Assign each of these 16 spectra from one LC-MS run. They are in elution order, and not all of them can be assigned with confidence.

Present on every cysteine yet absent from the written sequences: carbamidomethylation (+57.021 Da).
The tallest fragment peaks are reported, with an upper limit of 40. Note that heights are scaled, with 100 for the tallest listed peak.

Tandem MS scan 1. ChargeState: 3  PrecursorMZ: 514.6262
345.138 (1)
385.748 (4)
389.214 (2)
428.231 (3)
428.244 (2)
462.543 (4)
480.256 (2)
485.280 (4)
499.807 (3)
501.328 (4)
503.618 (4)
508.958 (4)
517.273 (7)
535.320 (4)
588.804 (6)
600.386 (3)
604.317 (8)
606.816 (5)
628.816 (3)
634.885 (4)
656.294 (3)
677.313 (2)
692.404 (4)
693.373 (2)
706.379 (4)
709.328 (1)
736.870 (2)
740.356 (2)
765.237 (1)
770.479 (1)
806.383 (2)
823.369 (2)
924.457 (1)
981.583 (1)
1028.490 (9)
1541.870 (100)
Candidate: ASDAKALDELRKPK
Confidence in the match: high
Ion assignments: b4+ = 345.14; y6++ = 385.75; y8++ = 499.81; precursor-NH3+++ = 508.96; y9++ = 535.32; y11++ = 634.89; y12++ = 692.40; y6+ = 770.48; y8-NH3+ = 981.58

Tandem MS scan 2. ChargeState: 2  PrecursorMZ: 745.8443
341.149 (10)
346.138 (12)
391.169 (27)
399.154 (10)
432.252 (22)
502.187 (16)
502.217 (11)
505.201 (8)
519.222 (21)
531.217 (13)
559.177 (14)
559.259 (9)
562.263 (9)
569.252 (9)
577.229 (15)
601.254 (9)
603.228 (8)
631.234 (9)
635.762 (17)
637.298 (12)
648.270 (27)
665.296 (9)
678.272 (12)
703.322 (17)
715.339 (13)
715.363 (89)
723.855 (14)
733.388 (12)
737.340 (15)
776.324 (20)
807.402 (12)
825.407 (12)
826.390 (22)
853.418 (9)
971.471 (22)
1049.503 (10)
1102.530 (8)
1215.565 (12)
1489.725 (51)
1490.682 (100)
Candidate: FGADEQQPDADLGK
Confidence in the match: high
Ion assignments: int QPD = 341.15; b4+ = 391.17; int PDAD = 399.15; y4+ = 432.25; b5-H2O+ = 502.19; b6-NH3+ = 631.23; b6+ = 648.27; y7+ = 715.36; precursor-NH3++ = 737.34; b7+ = 776.32; y8-H2O+ = 825.41; y8-NH3+ = 826.39; y9+ = 971.47; y11+ = 1215.57

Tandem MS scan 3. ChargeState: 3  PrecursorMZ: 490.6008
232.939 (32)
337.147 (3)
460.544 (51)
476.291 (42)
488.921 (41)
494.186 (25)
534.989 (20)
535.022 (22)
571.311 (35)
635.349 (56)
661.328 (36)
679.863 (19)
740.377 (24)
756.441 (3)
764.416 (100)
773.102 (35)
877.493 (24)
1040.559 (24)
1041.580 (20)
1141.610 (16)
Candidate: ISQTYIPQHINR
Confidence in the match: high
Ion assignments: y9++ = 571.31; y10++ = 635.35; y6+ = 764.42; y7+ = 877.49; y8+ = 1040.56; y9+ = 1141.61

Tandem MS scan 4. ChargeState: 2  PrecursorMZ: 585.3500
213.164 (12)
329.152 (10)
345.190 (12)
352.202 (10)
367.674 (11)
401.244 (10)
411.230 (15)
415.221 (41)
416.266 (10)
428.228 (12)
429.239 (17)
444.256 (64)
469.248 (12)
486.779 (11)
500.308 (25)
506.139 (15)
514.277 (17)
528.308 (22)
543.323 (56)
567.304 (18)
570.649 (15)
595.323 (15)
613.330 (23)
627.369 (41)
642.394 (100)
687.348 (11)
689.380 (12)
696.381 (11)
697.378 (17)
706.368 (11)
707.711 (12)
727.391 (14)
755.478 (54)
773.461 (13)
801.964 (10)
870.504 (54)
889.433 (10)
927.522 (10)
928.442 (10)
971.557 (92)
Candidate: VVTDIVVPATR
Confidence in the match: very high
Ion assignments: b4+ = 415.22; y4+ = 444.26; a5+ = 500.31; b5+ = 528.31; y5+ = 543.32; b6+ = 627.37; y6+ = 642.39; y7+ = 755.48; y8+ = 870.50; y9+ = 971.56

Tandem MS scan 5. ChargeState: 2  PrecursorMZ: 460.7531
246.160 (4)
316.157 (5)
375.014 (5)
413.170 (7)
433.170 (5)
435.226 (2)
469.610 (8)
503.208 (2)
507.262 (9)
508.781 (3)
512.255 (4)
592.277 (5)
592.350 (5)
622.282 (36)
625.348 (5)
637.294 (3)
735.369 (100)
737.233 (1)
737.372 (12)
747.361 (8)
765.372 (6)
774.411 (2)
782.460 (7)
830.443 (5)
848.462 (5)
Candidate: KGLDNFAR
Confidence in the match: moderate
Ion assignments: y2+ = 246.16; y4+ = 507.26; y5+ = 622.28; y6+ = 735.37

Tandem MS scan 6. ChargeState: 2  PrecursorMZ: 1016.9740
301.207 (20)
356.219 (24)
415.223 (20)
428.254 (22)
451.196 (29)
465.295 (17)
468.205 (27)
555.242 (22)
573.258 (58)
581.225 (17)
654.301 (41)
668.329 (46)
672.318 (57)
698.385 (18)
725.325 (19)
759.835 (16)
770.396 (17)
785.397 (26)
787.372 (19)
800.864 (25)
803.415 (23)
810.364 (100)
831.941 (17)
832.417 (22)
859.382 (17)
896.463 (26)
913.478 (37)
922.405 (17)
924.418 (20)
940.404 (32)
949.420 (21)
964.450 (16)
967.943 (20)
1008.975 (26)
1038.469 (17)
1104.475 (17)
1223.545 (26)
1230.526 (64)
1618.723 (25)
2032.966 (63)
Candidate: VSLDTSSIQYESDNLM[+15.9949]SK
Confidence in the match: low
Ion assignments: b4+ = 415.22; y11++ = 672.32; b8-H2O+ = 785.40; y14-H2O++ = 800.86; b8+ = 803.42; y7+ = 810.36; y9-CH4SO+ = 1038.47; y10+ = 1230.53; y14+ = 1618.72

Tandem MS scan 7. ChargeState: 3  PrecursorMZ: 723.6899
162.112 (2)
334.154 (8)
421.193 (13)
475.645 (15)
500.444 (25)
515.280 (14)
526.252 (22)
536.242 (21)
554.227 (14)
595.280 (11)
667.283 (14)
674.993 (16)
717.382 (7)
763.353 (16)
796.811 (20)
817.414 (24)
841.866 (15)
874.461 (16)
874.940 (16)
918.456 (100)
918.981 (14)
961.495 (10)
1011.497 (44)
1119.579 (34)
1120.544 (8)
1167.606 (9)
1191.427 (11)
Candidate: FWSDTGDLKGTSTEEQLVR
Confidence in the match: high
Ion assignments: b2+ = 334.15; b3+ = 421.19; b14++ = 763.35; y15++ = 817.41; y7+ = 874.46; y16++ = 874.94; y17++ = 918.46; y8+ = 961.50; y18++ = 1011.50; y10+ = 1119.58

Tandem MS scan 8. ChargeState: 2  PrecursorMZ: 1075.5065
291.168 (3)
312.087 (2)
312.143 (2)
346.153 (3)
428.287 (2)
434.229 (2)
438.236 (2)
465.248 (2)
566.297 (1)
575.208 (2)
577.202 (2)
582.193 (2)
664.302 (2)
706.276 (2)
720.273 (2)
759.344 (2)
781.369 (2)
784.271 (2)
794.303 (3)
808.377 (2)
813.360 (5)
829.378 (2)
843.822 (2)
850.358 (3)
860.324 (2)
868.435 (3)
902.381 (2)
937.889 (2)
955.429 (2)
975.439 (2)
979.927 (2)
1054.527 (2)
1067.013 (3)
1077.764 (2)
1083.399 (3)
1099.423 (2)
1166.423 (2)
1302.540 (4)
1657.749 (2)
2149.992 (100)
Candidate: SLEYFSEVKEADDAGAFGSK
Confidence in the match: high
Ion assignments: y3+ = 291.17; y4+ = 438.24; y6+ = 566.30; y16++ = 829.38; y9-NH3+ = 850.36; b8+ = 955.43; y18++ = 975.44; y16+ = 1657.75; precursor+ = 2149.99

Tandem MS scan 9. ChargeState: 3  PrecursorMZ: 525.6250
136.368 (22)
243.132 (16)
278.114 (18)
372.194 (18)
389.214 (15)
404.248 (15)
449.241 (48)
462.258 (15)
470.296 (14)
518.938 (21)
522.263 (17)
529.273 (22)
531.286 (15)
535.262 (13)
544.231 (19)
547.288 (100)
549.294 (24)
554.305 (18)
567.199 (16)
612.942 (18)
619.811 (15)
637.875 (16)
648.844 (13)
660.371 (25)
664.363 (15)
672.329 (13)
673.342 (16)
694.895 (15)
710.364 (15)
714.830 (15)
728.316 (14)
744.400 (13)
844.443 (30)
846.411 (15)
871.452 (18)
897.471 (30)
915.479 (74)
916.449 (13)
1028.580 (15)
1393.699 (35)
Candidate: DADLKSLTAISADVR
Confidence in the match: high
Ion assignments: b7++ = 372.19; y3+ = 389.21; b9-H2O++ = 449.24; y5-H2O+ = 529.27; y5+ = 547.29; b11-H2O++ = 549.29; y6+ = 660.37; y13++ = 694.90; b8+ = 844.44; b9-H2O+ = 897.47; b9+ = 915.48; b10+ = 1028.58

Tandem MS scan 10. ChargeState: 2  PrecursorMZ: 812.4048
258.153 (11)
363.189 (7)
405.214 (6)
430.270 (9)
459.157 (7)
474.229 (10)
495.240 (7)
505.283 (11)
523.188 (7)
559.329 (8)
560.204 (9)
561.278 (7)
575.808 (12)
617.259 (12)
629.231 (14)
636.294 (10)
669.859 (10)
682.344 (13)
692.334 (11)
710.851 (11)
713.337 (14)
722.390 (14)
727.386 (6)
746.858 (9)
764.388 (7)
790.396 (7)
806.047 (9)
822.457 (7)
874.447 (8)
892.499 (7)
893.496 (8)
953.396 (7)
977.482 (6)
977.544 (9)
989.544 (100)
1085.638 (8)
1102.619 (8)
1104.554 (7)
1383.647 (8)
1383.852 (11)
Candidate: LQYDDPGLYEALAR
Confidence in the match: very high
Ion assignments: b3+ = 405.21; y4+ = 430.27; y5+ = 559.33; b5-H2O+ = 617.26; y6+ = 722.39; y13-H2O++ = 746.86; y8+ = 892.50; y9+ = 989.54; y10+ = 1104.55

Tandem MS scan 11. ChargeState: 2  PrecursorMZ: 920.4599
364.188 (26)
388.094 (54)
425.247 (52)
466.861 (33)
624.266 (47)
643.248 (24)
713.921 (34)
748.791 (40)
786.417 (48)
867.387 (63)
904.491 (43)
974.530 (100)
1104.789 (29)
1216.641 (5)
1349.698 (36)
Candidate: TYVEMLEAVTADDVRK
Confidence in the match: low
Ion assignments: b3+ = 364.19; b5+ = 624.27; y7-H2O+ = 786.42; y9+ = 974.53; y11+ = 1216.64

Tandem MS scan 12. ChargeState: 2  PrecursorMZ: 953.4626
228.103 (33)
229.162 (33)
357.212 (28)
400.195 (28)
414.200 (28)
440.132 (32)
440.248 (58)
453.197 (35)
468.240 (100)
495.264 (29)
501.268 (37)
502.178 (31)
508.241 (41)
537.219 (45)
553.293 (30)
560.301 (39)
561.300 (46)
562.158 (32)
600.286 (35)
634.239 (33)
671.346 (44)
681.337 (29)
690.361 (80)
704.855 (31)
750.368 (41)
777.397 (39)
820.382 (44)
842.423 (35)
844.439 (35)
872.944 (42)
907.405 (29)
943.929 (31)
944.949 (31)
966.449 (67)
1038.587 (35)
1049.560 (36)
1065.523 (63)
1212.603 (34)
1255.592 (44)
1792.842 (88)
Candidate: LPEQPEFVFEEEASVR
Confidence in the match: high
Ion assignments: a4+ = 440.25; b4+ = 468.24; y5+ = 561.30; precursor-NH3++ = 944.95; y8+ = 966.45; y9+ = 1065.52; y10+ = 1212.60; y15+ = 1792.84

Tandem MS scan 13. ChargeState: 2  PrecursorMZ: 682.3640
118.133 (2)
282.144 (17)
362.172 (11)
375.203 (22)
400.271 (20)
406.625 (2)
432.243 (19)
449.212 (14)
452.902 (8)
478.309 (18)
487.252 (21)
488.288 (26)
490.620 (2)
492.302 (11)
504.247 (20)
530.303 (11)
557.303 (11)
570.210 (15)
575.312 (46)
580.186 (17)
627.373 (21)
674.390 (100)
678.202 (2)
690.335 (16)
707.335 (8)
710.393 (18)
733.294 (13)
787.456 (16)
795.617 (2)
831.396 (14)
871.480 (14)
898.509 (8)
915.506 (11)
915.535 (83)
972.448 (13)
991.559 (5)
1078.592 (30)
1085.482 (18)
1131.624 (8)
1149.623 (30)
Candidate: DVAYQLVSLAER
Confidence in the match: very high
Ion assignments: y3+ = 375.20; b4+ = 449.21; y4+ = 488.29; y5-H2O+ = 557.30; y5+ = 575.31; y6+ = 674.39; b6+ = 690.34; y7+ = 787.46; y8-NH3+ = 898.51; y8+ = 915.54; y9+ = 1078.59; y10-H2O+ = 1131.62; y10+ = 1149.62

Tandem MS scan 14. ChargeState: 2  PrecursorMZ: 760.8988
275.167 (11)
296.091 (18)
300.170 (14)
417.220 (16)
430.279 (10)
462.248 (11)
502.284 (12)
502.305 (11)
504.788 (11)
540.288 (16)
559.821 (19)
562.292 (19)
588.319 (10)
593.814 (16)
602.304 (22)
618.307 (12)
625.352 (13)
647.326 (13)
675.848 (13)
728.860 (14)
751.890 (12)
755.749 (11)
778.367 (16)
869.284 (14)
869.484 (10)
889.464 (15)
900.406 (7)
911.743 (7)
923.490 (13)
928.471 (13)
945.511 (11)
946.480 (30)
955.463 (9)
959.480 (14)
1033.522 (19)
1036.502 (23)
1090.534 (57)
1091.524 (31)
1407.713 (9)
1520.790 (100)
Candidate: IGFLGSGQMAEALAR
Confidence in the match: very high
Ion assignments: b3-H2O+ = 300.17; y4+ = 430.28; y13++ = 675.85; precursor-H2O++ = 751.89; y8+ = 889.46; y9-H2O+ = 928.47; y9+ = 946.48; y10+ = 1033.52; y11+ = 1090.53; b11+ = 1091.52; y14+ = 1407.71; precursor+ = 1520.79

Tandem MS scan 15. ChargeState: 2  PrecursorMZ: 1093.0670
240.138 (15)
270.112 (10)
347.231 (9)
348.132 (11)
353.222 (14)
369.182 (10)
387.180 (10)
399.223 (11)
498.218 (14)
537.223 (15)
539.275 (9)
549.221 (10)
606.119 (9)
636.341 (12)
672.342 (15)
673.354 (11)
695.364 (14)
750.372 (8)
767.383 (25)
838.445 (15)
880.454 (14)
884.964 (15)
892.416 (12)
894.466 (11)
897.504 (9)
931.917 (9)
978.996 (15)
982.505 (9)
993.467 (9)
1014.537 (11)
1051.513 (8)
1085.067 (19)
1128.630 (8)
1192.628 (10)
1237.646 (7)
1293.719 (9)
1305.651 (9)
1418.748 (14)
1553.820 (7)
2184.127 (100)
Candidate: EVGLPDGVLNVVTGYGPTAGNR
Confidence in the match: high
Ion assignments: b4+ = 399.22; y7+ = 672.34; b8+ = 767.38; y18-H2O++ = 884.96; y9+ = 892.42; y20++ = 979.00; y10+ = 993.47; b13+ = 1293.72; y13+ = 1305.65; y14+ = 1418.75

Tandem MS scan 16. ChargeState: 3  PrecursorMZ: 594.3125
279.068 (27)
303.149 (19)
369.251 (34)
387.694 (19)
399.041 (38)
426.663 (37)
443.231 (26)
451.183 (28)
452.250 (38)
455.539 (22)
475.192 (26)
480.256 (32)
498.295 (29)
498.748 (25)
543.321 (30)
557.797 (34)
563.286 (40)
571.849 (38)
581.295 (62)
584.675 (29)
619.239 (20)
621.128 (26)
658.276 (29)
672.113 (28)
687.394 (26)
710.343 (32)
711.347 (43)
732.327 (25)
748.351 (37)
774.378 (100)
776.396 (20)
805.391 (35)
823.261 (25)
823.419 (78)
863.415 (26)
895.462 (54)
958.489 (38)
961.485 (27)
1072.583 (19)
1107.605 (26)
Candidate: [-17.0265]-QHEPSLVLALEEAFSK
Confidence in the match: high
Ion assignments: b7++ = 387.69; y4+ = 452.25; b4+ = 475.19; y5-H2O+ = 563.29; y5+ = 581.30; b6-NH3+ = 658.28; y6+ = 710.34; b7+ = 774.38; y7+ = 823.42; b9+ = 958.49

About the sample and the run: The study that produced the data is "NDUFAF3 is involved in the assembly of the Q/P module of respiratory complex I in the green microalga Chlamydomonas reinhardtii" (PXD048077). The analysed material came from Chlamydomonas reinhardtii. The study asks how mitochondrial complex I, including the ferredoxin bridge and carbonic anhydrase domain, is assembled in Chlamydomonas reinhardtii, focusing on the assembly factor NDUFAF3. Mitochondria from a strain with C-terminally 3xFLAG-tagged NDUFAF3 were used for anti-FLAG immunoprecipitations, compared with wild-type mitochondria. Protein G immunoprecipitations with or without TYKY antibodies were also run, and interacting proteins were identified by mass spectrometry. Experimental condition: material: purified mitochondria; extract: immunoprecipitation eluate. Digestion enzyme: trypsin. Mass spectrometer used: Q Exactive.